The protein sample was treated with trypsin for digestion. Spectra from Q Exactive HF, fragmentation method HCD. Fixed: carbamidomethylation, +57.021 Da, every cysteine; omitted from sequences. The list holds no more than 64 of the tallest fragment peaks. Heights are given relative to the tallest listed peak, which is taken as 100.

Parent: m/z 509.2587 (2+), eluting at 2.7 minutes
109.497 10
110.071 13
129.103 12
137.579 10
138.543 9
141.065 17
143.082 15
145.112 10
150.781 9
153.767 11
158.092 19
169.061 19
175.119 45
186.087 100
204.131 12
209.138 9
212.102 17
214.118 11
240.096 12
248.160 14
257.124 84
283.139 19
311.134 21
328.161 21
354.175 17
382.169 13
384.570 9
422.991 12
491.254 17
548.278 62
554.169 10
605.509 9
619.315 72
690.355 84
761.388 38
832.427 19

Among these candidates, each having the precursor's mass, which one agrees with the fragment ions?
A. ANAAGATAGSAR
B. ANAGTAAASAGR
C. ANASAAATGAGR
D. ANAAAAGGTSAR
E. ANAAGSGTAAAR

ANAAAAGGTSAR, option D.

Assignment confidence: very strong
Labelled peaks: y1+ 175.119; y5+ 491.254; y6+ 548.278; y7+ 619.315; y8+ 690.355; y9+ 761.388; y10+ 832.427; b2+ 186.087; b3+ 257.124; b4+ 328.161; b2-NH3+ 169.061; b3-NH3+ 240.096; b4-NH3+ 311.134; b5-NH3+ 382.169; a2+ 158.092; int(AA) 143.082; int(AAA) 214.118